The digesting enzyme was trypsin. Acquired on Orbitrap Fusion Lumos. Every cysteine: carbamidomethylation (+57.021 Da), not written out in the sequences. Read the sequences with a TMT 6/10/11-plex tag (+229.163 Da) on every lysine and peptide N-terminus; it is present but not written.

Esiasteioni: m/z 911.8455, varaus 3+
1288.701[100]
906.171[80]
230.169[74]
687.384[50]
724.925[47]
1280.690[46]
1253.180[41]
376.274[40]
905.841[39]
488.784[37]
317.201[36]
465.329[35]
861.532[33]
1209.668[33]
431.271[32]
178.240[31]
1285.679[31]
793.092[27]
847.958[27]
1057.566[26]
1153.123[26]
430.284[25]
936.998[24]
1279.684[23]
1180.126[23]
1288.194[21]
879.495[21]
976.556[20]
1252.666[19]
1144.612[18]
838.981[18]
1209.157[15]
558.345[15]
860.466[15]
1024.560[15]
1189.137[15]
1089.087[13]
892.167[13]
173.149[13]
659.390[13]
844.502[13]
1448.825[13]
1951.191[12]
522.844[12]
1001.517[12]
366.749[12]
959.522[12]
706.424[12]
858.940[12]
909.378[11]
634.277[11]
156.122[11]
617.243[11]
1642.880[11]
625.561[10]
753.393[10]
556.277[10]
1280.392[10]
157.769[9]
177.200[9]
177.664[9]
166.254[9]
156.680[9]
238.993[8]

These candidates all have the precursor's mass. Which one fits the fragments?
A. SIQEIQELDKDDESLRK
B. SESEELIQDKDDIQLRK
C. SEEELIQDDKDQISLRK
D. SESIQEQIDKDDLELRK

Selected: A, SIQEIQELDKDDESLRK. In terms of matched b and y ions, the counts are 18 for A, 3 for B, 5 for C and 4 for D.

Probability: 0.99
Annotation:
m/z 376.274: y1
m/z 366.749: y4 2+
m/z 861.532: y5
m/z 431.271: y5 2+
m/z 976.556: y6
m/z 488.784: y6 2+
m/z 724.925: y8 2+
m/z 838.981: y10 2+
m/z 1209.157: y16 2+
m/z 317.201: b1
m/z 430.284: b2
m/z 558.345: b3
m/z 687.384: b4
m/z 1057.566: b7
m/z 1285.679: b9
m/z 879.495: b11 2+
m/z 936.998: b12 2+
m/z 1001.517: b13 2+
m/z 844.502: y5-NH3
m/z 959.522: y6-NH3
m/z 659.390: a4
m/z 905.841: p-H2O 3+
m/z 906.171: p-NH3 3+
m/z 230.169: whole tag
m/z 1209.668: y16 2+ 13C